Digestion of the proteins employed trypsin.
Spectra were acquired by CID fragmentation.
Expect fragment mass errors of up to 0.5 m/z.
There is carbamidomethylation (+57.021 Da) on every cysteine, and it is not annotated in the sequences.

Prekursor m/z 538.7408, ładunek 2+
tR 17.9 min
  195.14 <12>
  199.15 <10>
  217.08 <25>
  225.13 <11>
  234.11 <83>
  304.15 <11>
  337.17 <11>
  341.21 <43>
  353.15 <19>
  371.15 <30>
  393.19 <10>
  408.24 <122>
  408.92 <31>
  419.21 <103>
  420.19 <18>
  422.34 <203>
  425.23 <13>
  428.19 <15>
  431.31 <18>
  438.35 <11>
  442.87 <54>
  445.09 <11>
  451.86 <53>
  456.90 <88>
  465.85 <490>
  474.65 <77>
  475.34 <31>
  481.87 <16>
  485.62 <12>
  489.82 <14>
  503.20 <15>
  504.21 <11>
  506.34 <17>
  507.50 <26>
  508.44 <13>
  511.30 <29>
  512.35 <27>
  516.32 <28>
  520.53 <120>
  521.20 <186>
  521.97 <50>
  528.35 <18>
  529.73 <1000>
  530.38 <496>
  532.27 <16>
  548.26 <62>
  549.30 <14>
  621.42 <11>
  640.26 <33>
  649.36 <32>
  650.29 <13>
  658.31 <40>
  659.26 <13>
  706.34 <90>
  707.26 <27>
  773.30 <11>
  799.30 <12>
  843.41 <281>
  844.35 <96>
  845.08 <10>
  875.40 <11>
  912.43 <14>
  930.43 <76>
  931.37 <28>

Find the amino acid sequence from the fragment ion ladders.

The precursor at m/z 538.7408 with charge 2+ has a neutral mass of 1075.467 Da.

From a start of water plus a proton (19.018), the y ions read from the C-terminal end:
y2 234.11: +215.09 = tentatively K/Q + S, or N + T, order unknown
y3 371.15: +137.04 = H
y? 658.31: +287.16 = tentatively M + R, or T + W, order unknown
Difference between MH+ and the last y ion: 418.16 = an unassigned stretch

The b ladder begins at 1.007 (a proton) and is read from the N-terminus:
b? 419.21: +418.20 = an unassigned stretch
b? 548.26: +129.05 = E
b? 649.36: +101.10 = T
b? 706.34: +56.98 = G
b? 843.41: +137.07 = H
b? 930.43: +87.02 = S
Taking water and the last b ion from MH+ leaves 128.03 = K/Q

Sequence with mass gaps: {418.20}ETGHS(K/Q).

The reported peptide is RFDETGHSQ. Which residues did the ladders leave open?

RFD accounts for the 418.20 gap (calc. 418.196).
The whole peptide comes to 1075.468 Da, against 1075.467 measured.

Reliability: 99%
Fragment matches: {"y2-17": 217.08, "y2": 234.11, "y3": 371.15, "b3": 419.21, "b3 isotope": 420.19, "b7^2": 422.34, "b8-18^2": 456.90, "b8^2": 465.85, "y5-18": 511.30, "prec-18^2": 529.73, "b4": 548.26, "b4 isotope": 549.30, "y6-18": 640.26, "b5": 649.36, "b5 isotope": 650.29, "y6": 658.31, "y6 isotope": 659.26, "b6": 706.34, "b6 isotope": 707.26, "b7": 843.41, "b7 isotope": 844.35, "b8": 930.43, "b8 isotope": 931.37}